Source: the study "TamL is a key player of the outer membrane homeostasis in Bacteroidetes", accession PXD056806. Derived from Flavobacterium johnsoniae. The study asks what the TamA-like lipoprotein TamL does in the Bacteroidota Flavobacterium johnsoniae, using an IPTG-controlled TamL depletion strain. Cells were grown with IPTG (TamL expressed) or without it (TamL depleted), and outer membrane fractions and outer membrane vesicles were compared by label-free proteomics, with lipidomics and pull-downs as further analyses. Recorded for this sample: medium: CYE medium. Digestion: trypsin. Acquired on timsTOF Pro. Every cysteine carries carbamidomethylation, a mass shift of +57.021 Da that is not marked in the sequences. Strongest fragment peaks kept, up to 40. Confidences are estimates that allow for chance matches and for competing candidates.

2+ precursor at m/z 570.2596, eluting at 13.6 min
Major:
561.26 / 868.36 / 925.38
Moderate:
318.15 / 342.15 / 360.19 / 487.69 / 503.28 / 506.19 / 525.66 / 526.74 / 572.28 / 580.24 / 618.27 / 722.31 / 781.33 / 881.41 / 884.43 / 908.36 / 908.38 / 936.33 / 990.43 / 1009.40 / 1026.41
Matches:
- LTGSYYHNAN [high]
Modified residues: none; Formula: C50H70N14O17; Monoisotopic mass: 1138.5043 Da; Precursor error: +0.3 ppm; Explained intensity: 44%; Bonds covered: 5 of 9; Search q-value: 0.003; Protein: Porin (SAMN05444388_101124, A0A1M5FVJ1); Position in protein: 269-278; Observed mass: 1138.505 Da; Order not shown by the fragments: L1-T2, Y6-H7, N8-N10
Labelled peaks:
925.38: y8
868.36: y7
561.26: prec-H2O^2
618.27: y5
908.36: y8-NH3
990.43: b9-NH3
1009.40: y9-NH3
318.15: y3
781.33: y6